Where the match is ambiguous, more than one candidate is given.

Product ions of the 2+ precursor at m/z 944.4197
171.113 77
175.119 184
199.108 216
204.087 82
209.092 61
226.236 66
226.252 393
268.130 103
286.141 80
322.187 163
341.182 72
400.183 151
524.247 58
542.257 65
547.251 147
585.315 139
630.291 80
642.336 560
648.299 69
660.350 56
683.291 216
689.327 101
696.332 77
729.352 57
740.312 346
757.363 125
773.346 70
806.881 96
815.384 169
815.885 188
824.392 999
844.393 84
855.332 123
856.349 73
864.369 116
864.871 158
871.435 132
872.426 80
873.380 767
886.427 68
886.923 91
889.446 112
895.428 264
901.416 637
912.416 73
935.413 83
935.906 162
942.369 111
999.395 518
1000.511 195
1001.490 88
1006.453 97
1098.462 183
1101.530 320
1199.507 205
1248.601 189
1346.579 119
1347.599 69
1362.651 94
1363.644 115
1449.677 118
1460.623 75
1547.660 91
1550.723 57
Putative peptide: AAPTSNFTVGSDGPPS(ph)FR, 0.99
Formula: C79H119N22O30P | Explained intensity: 80% | Bonds covered: 13 of 17 | Residues the ladder does not order: P3-T4, P14-S16
Matched peaks: 175.119 y1 | 322.187 y2 | 683.291 y5 | 740.312 y6 | 855.332 y7 | 942.369 y8 | 999.395 y9 | 1098.462 y10 | 1199.507 y11 | 1346.579 y12 | 1460.623 y13 | 1547.660 y14 | 873.380 y16(2+) | 341.182 b4 | 542.257 b6 | 689.327 b7 | 889.446 b9 | 585.315 y5-98 | 642.336 y6-98 | 757.363 y7-98 | 844.393 y8-98 | 901.416 y9-98 | 1101.530 y11-98 | 1248.601 y12-98 | 1362.651 y13-98 | 1449.677 y14-98 | 1550.723 y15-98 | 824.392 y16-98(2+) | 864.369 y16-18(2+) | 864.871 y16-17(2+) | 524.247 b6-18 | 773.346 b8-17 | 871.435 b9-18 | 895.428 prec-98(2+) | 935.413 prec-18(2+) | 935.906 prec-17(2+) | 171.113 int. PT-28 | 199.108 int. PT | 268.130 int. PTS-18 | 286.141 int. PTS | 400.183 int. PTSN | 547.251 int. PTSNF | 648.299 int. PTSNFT | 1363.644 y13-98 iso1

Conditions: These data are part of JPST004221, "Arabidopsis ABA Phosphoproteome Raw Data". The sample was obtained from Arabidopsis thaliana. Sample details: strain: Col-0; genotype: wild type; material: root; treatment: abscisic acid (ABA); dose: 50 µM; time: 0 min; extract: phosphopeptide enrichment (HAMMOC). Proteins were cut into peptides with trypsin. The peptide ions were fragmented by HCD; the mass spectrometer was Q Exactive.